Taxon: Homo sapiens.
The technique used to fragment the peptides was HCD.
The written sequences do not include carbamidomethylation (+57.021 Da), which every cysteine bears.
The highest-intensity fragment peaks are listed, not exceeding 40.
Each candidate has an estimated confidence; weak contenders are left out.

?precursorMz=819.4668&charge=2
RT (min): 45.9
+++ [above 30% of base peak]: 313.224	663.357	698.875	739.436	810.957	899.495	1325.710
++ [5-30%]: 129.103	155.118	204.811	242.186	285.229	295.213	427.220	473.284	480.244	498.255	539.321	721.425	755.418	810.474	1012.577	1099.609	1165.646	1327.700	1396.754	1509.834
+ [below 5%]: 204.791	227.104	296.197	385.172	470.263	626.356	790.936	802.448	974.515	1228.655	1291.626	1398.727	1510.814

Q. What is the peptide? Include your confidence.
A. KIAPESIPSLEALNR
Confidence: very high, 99%
Competing matches: n/a

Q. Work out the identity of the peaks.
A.
473.284 y4+
802.448 y7+
899.495 y8+
1012.577 y9+
1099.609 y10+
1228.655 y11+
1325.710 y12+
663.357 y12++
1396.754 y13+
698.875 y13++
1509.834 y14+
755.418 y14++
242.186 b2+
313.224 b3+
539.321 b5+
626.356 b6+
739.436 b7+
1165.646 b11+
295.213 b3-H2O+
296.197 b3-NH3+
721.425 b7-H2O+
285.229 a3+
810.957 parent-NH3++
227.104 internal PE
385.172 internal APES
427.220 internal PESI
498.255 internal PSLEA

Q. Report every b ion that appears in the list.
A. b2, b3, b5, b6, b7 and b11.

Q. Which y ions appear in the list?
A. y4, y7, y8, y9, y10, y11, y12, y13 and y14.

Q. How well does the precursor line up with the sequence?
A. Calculated m/z: 819.4647; error: +2.6 ppm.

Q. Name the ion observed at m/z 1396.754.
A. The signal at m/z 1396.754 is annotated y13+: the last 13 residues (APESIPSLEALNR), charge 1+.